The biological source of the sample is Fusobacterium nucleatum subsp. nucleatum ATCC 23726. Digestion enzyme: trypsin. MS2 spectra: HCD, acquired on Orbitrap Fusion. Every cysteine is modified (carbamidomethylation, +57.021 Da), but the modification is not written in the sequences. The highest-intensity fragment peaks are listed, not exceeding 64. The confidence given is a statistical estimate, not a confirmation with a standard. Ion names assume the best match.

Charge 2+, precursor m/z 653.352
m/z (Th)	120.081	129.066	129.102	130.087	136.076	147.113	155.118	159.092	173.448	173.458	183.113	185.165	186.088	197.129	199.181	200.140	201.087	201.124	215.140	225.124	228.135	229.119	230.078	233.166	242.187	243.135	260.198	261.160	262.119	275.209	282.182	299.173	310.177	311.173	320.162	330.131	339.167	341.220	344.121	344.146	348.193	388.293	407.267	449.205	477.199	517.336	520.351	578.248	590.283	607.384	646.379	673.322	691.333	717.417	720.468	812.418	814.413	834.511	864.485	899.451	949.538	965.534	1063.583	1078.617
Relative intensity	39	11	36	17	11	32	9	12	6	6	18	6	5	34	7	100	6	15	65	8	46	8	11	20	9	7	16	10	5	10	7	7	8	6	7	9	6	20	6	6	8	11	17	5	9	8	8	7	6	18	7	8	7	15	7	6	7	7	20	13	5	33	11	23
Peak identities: 120.08 is F immonium, 129.10 is y1-H2O, 130.09 is y1-NH3, 147.11 is y1, 215.14 is a2, 225.12 is b2-H2O, 242.19 is y2-H2O, 243.14 is b2, 260.20 is y2, 339.17 is b3-H2O, 344.12 is internal-NDN, 348.19 is internal-SLF, 407.27 is y3, 520.35 is y4, 607.38 is y5, 720.47 is y6, 834.51 is y7, 899.45 is b8, 949.54 is y8, 1063.58 is y9
Best match: EINDNLSLFIK
Confidence: high
Molecular formula: C59H96N14O19
Theoretical neutral mass: 1304.6976 Da
Explained intensity: 36%
Cleavages seen: 9 of 10
Source protein: Bifunctional 3-dehydroquinate synthase/phosphatase (aroB, Q8RF47)
Protein positions: 598-608
Organism: Fusobacterium nucleatum
Stretches of unproven order: E1-I2
Probably co-isolated: NLLTFAEELKK [z=2] - 228.14 is b2, 275.21 is y2, 341.22 is b3, 388.29 is y3, 517.34 is y4, 646.38 is y5, 717.42 is y6, 864.49 is y7, 965.53 is y8, 1078.62 is y9